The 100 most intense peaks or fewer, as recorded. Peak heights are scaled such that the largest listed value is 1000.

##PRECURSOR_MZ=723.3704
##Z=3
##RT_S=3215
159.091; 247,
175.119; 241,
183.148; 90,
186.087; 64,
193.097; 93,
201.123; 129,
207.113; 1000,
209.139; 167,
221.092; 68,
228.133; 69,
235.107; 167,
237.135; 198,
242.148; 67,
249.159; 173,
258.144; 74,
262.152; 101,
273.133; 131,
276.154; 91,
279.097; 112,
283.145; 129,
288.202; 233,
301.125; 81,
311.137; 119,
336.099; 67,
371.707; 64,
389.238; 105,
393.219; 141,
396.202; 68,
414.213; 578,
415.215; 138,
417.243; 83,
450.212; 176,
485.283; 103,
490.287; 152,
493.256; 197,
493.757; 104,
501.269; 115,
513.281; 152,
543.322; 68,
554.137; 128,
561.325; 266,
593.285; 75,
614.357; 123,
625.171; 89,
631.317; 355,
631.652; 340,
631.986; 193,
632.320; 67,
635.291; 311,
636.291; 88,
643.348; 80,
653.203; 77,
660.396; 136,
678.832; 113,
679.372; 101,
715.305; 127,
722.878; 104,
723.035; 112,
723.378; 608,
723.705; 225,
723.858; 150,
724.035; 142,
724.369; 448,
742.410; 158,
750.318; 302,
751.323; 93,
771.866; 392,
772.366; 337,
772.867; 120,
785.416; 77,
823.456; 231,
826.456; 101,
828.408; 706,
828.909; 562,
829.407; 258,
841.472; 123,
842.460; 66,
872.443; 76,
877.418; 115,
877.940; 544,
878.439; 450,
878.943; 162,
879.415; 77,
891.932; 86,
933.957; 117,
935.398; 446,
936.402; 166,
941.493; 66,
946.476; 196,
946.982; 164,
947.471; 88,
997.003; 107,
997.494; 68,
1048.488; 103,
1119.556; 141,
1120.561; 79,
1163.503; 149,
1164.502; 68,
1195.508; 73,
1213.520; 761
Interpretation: YLHVLWQQDAEPRDELR [99%]
Precursor error: +3.8 ppm; Bond coverage: 10 of 16; Taxon: Homo sapiens; Observed mass: 2167.089 Da; Stretches of unproven order: Y1-L2, Q7-D9, A10-E11, P12-D14
Assigned peaks: [(175.119, "y1"), (288.202, "y2"), (417.243, "y3"), (785.416, "y6"), (393.219, "y6²⁺"), (493.256, "y8²⁺"), (678.832, "y11²⁺"), (771.866, "y12²⁺"), (828.408, "y13²⁺"), (877.940, "y14²⁺"), (946.476, "y15²⁺"), (631.317, "y15³⁺"), (414.213, "b3"), (513.281, "b4"), (396.202, "b3-H2O"), (249.159, "a2"), (485.283, "a4"), (159.091, "imm. W"), (415.215, "b3 isotope"), (493.757, "y8²⁺ isotope"), (631.652, "y15³⁺ isotope"), (631.986, "y15³⁺ 2nd isotope"), (632.320, "y15³⁺ 3rd isotope"), (772.366, "y12²⁺ isotope"), (772.867, "y12²⁺ 2nd isotope"), (828.909, "y13²⁺ isotope"), (829.407, "y13²⁺ 2nd isotope"), (878.439, "y14²⁺ isotope"), (878.943, "y14²⁺ 2nd isotope"), (946.982, "y15²⁺ isotope")]
Probably co-isolated: SEKGVIQVYDLGQDGQGMSR (3+), giving y2 262.152, y4 450.212, b5 501.269, y6 635.291, b7 742.410, y7 750.318, b8 841.472, y9 935.398, y10 1048.488, y11 1163.503

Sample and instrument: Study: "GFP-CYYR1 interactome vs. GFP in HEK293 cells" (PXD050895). Sampled organism(s): Homo sapiens. Sample conditions: strain: HEK293; material: cell lysate; extract: GFP-Trap affinity pull-down. Digestion of the proteins employed trypsin. How were the spectra acquired? On Q Exactive HF-X, using HCD.